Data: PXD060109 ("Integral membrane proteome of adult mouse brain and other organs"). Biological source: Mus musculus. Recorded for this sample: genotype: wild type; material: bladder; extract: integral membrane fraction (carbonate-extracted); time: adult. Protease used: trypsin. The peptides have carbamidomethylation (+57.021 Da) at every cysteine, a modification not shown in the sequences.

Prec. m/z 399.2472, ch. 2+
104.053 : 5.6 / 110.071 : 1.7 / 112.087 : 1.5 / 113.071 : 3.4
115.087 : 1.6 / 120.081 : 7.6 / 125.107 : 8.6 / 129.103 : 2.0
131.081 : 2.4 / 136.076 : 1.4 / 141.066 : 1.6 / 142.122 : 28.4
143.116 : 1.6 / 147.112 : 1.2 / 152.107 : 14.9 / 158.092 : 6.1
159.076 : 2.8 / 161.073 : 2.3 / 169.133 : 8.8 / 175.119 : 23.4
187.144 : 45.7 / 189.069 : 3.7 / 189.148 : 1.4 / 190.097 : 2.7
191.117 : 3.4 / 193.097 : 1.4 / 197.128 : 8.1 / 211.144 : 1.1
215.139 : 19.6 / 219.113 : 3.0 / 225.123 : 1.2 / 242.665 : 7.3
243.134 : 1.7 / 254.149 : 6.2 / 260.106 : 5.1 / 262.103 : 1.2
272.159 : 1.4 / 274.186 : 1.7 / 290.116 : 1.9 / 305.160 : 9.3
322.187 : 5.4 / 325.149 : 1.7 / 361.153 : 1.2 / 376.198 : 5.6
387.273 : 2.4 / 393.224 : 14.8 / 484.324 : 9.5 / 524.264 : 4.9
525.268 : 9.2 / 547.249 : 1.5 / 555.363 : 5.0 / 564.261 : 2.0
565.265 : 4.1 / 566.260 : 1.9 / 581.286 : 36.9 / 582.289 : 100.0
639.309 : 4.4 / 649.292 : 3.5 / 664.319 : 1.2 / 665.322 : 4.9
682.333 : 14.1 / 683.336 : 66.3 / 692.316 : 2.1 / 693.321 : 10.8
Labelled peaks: 175.119 is y1, 274.186 is y2, 387.273 is y3, 484.324 is y4, 242.665 is y4++, 555.363 is y5, 243.134 is b2, 158.092 is y1-NH3, 225.123 is b2-H2O, 215.139 is a2, 112.087 is Imm-R-NH3
Plausible peptides:
  ELAPLVR	90%
Theoretical neutral mass: 796.4807 Da | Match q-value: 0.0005 | From protein: Prominin-2 (Prom2, Q3UUY6) | Position in protein: 49-55 | Protein's organism: Mus musculus | Order not fixed by the main ion series: E1-L2